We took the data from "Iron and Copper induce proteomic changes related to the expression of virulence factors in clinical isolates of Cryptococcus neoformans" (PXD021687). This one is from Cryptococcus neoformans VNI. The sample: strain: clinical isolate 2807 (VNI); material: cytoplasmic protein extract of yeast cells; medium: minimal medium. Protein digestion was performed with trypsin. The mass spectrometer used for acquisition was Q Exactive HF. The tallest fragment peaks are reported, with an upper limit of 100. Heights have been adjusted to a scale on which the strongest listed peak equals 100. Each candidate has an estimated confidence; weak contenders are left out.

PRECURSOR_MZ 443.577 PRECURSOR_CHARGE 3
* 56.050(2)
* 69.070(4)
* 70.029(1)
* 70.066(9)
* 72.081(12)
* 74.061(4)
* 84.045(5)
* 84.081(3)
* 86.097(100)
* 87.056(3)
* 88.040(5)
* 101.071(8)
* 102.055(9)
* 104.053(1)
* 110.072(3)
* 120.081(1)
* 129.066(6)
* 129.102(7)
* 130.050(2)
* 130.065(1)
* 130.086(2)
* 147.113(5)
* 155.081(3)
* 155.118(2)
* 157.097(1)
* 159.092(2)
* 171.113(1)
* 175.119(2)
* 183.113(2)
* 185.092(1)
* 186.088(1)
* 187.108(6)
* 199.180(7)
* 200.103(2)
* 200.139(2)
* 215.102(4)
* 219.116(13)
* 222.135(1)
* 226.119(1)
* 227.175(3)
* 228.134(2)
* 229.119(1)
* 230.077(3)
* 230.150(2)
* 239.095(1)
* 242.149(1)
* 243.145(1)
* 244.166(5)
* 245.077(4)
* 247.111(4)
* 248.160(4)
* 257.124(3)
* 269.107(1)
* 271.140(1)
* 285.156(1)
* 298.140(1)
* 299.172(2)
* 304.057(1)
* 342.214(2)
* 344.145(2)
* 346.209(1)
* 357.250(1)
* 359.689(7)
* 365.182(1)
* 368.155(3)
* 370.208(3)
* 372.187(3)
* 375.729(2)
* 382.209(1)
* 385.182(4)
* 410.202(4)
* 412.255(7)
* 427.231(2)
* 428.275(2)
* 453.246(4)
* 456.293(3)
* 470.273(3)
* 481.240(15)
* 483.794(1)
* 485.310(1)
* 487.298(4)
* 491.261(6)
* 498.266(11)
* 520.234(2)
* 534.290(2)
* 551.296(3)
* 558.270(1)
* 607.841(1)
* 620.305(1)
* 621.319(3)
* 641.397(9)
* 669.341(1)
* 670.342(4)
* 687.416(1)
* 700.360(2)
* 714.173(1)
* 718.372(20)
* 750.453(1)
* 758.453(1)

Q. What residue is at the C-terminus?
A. The residue is lysine (K).

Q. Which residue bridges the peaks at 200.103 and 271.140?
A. The step is 71.037; alanine (A) has residue mass 71.037 and matches it.

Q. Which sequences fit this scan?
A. GAAANIIPSSTGAAK
Match confidence: confident, 99%

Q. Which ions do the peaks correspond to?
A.
* 147.113 = y1 +K
* 74.061 = y1^2
* 346.209 = y4 +GAA
* 534.290 = y6 +ST
* 621.319 = y7 +S
* 718.372 = y8 +P
* 359.689 = y8^2
* 129.066 = b2 +GA
* 200.103 = b3 +A
* 271.140 = b4 +A
* 385.182 = b5 +N
* 498.266 = b6 +I
* 129.102 = y1-H2O
* 130.086 = y1-NH3
* 200.139 = y2-H2O
* 700.360 = y8-H2O
* 368.155 = b5-NH3
* 481.240 = b6-NH3
* 101.071 = a2
* 243.145 = a4
* 470.273 = a6
* 157.097 = internal-PS-CO
* 185.092 = internal-PS
* 186.088 = internal-AN
* 199.180 = internal-II-CO
* 227.175 = internal-II
* 228.134 = internal-NI
* 257.124 = internal-AAN
* 299.172 = internal-ANI
* 370.208 = internal-AANI
* 412.255 = internal-ANII
* 70.066 = P immonium
* 84.081 = K-NH3 immonium
* 86.097 = L/I immonium
* 87.056 = N immonium